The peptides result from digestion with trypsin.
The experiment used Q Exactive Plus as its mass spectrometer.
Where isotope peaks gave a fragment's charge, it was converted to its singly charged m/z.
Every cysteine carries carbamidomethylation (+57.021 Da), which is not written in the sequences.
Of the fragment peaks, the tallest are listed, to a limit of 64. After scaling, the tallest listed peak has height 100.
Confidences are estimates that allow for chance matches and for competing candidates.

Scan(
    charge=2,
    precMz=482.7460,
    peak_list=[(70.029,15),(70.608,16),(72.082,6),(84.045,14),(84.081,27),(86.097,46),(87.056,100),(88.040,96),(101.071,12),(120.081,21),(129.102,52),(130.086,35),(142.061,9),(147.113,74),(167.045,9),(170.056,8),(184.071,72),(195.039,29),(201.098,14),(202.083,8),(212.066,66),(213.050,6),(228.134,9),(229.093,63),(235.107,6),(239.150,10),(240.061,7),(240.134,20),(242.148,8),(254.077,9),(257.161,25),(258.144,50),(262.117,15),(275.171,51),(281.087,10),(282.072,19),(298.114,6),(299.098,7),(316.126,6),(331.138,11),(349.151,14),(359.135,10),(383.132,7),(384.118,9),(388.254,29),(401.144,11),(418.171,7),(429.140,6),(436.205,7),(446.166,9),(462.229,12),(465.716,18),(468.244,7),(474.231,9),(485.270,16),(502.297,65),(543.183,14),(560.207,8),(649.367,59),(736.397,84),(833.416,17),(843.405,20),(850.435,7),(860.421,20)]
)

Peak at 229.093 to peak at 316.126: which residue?
The separation is 87.033, consistent with serine (S) at residue mass 87.032.

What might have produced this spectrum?
1. NNSFNIQK (confident, 99%)

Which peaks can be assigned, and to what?
y1+ 147.11 | y2+ 275.17 | y3+ 388.25 | y4+ 502.30 | y5+ 649.37 | y6+ 736.40 | y7+ 850.44 | b2+ 229.09 | b3+ 316.13 | y1-H2O+ 129.10 | y1-NH3+ 130.09 | y2-H2O+ 257.16 | y2-NH3+ 258.14 | y4-NH3+ 485.27 | y7-NH3+ 833.42 | b2-NH3+ 212.07 | b3-H2O+ 298.11 | b3-NH3+ 299.10 | b4-NH3+ 446.17 | b5-NH3+ 560.21 | a1+ 87.06 | a2+ 201.10 | precursor-NH3++ 474.23 | internal NS-H2O 184.07 | internal NS 202.08 | internal NI 228.13 | internal SF 235.11 | internal IQ 242.15 | internal FN 262.12 | internal NSF-H2O 331.14 | internal NSF 349.15 | imm Q-NH3 84.05 | imm K-NH3 84.08 | imm L/I 86.10 | imm Q 101.07 | imm F 120.08

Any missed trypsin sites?
No missed sites.

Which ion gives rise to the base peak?
m/z 87.056 represents a1+, namely the first residue (N), charge 1+, minus CO.

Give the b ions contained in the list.
b2 and b3.